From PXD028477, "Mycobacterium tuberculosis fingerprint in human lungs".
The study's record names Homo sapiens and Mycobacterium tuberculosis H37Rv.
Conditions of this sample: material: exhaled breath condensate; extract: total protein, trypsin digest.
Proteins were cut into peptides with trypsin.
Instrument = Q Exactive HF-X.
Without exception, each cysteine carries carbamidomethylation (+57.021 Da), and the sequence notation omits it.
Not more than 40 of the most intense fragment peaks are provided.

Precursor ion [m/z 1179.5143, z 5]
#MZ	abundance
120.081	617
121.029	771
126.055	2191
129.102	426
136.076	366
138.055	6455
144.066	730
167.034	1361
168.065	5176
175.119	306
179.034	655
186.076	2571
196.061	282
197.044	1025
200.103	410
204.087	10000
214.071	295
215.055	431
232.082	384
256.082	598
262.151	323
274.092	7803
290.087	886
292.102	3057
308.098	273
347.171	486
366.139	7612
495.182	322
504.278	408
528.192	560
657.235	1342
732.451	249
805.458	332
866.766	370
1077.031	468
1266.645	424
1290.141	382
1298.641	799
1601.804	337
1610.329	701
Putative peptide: no reliable match
Measured neutral mass: 5892.535 Da